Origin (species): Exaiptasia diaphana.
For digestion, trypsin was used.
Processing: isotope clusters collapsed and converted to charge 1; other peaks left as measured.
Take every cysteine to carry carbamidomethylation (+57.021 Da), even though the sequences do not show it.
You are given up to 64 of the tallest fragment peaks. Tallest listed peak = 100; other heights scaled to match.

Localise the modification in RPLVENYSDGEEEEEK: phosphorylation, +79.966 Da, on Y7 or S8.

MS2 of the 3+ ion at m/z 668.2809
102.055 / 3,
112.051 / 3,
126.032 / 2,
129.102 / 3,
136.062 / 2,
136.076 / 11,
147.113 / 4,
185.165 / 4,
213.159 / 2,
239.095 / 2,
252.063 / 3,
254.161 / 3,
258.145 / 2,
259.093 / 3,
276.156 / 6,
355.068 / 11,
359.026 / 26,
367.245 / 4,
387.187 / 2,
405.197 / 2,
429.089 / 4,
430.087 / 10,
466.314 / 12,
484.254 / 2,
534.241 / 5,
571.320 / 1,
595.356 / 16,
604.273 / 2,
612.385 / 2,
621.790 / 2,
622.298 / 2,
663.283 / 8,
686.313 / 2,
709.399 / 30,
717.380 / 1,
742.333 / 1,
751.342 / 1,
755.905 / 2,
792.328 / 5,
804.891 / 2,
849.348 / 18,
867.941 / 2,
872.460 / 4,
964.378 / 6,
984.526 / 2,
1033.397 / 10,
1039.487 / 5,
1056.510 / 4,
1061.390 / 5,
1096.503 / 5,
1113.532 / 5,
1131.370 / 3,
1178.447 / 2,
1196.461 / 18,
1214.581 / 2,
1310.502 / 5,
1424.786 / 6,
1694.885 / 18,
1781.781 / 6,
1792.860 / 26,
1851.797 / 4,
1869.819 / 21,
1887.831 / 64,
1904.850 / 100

The observation of b7 at 872.460 and y9 at 1131.370 is consistent with S8 and inconsistent with Y7. The location is S8: RPLVENYS(ph)DGEEEEEK.

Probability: 0.99
Peak identities:
mz,ion
709.399,b6
849.348,y7
1196.461,y10-H3PO4
595.356,b5
466.314,b4
136.076,immonium Y
1033.397,y9-H3PO4
663.283,y5
964.378,y8
276.156,y2
1310.502,y11-H3PO4
534.241,y4
792.328,y6
1113.532,b10-H3PO4
1056.510,b9-H3PO4
367.245,b3
872.460,b7
147.113,y1
102.055,immonium E
129.102,y1-H2O
254.161,b2
1131.370,y9
686.313,b12-H3PO4(2+)
405.197,y3
258.145,y2-H2O
621.790,b11-H3PO4(2+)
387.187,y3-H2O